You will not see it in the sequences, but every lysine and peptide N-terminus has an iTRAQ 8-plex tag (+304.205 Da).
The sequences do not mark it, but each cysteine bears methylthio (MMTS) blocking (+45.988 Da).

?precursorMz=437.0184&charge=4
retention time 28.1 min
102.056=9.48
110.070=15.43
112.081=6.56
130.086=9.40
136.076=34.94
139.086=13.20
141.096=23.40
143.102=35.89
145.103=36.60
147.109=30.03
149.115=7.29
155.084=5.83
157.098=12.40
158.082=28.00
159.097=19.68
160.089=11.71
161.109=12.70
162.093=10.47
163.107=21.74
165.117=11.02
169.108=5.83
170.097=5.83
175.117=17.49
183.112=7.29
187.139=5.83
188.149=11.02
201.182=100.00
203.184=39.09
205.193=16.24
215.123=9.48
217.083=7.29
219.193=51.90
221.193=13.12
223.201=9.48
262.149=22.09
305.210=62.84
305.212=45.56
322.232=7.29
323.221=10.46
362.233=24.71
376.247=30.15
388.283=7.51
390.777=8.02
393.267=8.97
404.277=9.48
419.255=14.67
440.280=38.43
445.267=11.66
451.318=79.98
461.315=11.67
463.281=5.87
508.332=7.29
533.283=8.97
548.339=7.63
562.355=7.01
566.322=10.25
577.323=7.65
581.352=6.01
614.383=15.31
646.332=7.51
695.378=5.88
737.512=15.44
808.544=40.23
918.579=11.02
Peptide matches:
* AKIEDEK (very likely, 90%)
Modified residues: only the fixed ones
Monoisotopic mass: 1744.0499 Da
Backbone bonds with an ion: 5 of 6
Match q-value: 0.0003
Protein: Nucleosome assembly protein 1-like 1 (NAP1L1, P55209)
Protein's organism: Homo sapiens
Fragment annotation: 451.318: y1 | 695.378: y3 | 376.247: b1 | 808.544: b2 | 461.315: b3^2 | 562.355: y2-H2O | 305.210: whole tag

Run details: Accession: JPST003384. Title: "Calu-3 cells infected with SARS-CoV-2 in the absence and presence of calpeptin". organism=Homo sapiens. Experimental condition: strain: Calu-3; material: cells. For digestion, trypsin was used. The measurements were made on TripleTOF 5600.